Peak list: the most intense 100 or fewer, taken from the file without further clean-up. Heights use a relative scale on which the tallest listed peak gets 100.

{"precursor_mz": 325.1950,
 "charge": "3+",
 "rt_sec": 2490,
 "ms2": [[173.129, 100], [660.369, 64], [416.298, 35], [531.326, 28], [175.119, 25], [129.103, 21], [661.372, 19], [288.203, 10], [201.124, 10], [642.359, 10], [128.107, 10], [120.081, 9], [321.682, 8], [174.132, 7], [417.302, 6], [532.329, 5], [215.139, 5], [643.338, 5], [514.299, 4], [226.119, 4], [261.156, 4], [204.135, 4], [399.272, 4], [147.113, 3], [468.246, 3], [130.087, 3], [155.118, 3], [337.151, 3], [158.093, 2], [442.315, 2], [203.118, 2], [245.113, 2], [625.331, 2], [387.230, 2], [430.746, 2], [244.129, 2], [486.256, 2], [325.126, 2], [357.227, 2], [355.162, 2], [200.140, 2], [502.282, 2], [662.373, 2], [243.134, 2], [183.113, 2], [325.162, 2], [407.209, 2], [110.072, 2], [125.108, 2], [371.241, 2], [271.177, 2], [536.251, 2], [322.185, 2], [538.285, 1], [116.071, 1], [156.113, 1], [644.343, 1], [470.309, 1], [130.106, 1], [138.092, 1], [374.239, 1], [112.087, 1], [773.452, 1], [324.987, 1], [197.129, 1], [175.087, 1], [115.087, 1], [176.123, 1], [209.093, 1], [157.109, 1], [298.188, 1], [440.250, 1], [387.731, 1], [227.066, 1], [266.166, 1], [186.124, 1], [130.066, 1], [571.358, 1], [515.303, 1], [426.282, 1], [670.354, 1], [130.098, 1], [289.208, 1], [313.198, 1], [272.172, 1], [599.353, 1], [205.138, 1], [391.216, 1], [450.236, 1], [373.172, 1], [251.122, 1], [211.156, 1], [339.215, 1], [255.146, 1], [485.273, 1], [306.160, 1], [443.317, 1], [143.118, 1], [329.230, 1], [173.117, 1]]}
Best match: LSIEDKIR
Conf.: 99%
Precursor error: +2.8 ppm
Explained intensity: 75%
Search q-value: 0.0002
Protein: C-1-tetrahydrofolate synthase, cytoplasmic (Mthfd1, Q922D8)
Location: 820-827
Fragment ions:
y1: 175.12
y2: 288.20
y3: 416.30
y4: 531.33
y4^2: 266.17
y5: 660.37
y6: 773.45
y6^2: 387.23
y7^2: 430.75
b2: 201.12
y1-H2O: 157.11
y1-NH3: 158.09
y2-NH3: 271.18
y3-NH3: 399.27
y3-NH3^2: 200.14
y4-NH3: 514.30
y5-H2O: 642.36
y5-NH3: 643.34
y5-H2O^2: 321.68
b2-H2O: 183.11
a2: 173.13
internal IE-CO: 215.14
internal IE: 243.13
internal DK: 244.13
internal EDK-H2O: 355.16
internal EDK: 373.17
internal IEDK: 486.26
immonium R-NH3: 112.09
a2 isotope: 174.13
y1 isotope: 176.12
y2 isotope: 289.21
y5-H2O^2 isotope: 322.19
y6^2 isotope: 387.73
y3 isotope: 417.30
y4-NH3 isotope: 515.30
y4 isotope: 532.33
y5-NH3 isotope: 644.34
y5 isotope: 661.37
y5 2nd isotope: 662.37

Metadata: The sample was prepared from Mus musculus. The sample: strain: C57BL/6J; material: isolated lung alveolar type 2 cells; genotype: Sftpc I73T knock-in with Emc3 deletion in AT2 cells (I73T/CreERT;Emc3 flox/flox). Proteins were cut into peptides with trypsin. The instrument in this experiment was Q Exactive HF; ions were fragmented by HCD.